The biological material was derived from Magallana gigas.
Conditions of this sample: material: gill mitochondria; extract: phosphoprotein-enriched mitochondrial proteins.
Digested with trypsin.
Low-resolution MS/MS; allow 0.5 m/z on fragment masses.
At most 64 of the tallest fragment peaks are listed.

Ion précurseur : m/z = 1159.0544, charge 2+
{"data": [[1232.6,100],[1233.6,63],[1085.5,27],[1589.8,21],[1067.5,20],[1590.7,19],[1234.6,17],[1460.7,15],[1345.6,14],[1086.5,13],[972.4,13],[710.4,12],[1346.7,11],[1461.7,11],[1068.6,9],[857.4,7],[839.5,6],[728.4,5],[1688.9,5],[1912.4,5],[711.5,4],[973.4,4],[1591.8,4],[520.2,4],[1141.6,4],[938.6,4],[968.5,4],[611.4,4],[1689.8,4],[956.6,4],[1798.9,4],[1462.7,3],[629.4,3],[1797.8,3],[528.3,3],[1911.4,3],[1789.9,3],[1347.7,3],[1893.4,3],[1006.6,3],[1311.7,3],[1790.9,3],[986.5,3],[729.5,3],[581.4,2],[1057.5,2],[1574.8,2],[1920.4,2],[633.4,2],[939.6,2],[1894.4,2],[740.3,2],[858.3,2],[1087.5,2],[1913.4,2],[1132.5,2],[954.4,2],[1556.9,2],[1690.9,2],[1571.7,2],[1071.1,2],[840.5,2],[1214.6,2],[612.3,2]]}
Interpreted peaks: 520.2 y4; 633.4 y5 +I; 1006.6 y8 +DEE; 1232.6 y10 +PE; 1345.6 y11 +L; 1460.7 y12 +D; 1589.8 y13 +E; 1688.9 y14 +V; 1789.9 y15 +T; 528.3 b5; 629.4 b6 +T; 728.4 b7 +V; 857.4 b8 +E; 972.4 b9 +D; 1085.5 b10 +L; 1311.7 b12 +PE; 1797.8 b16; 1214.6 y10-H2O; 1571.7 y13-H2O; 611.4 b6-H2O; 710.4 b7-H2O; 839.5 b8-H2O; 954.4 b9-H2O; 1067.5 b10-H2O; 1057.5 a10; 612.3 b6-H2O isotope; 711.5 b7-H2O isotope; 729.5 b7 isotope; 840.5 b8-H2O isotope; 858.3 b8 isotope; 973.4 b9 isotope; 1068.6 b10-H2O isotope; 1086.5 b10 isotope; 1233.6 y10 isotope; 1346.7 y11 isotope; 1461.7 y12 isotope; 1590.7 y13 isotope; 1689.8 y14 isotope; 1790.9 y15 isotope; 1798.9 b16 isotope
Call: AEVVETVEDLPEDEEIIEMK (near certain, 99%)
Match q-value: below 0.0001; Measured neutral mass: 2316.094 Da; Residues the ladder does not order: A1-E5, P11-E12, D13-E15, I17-K20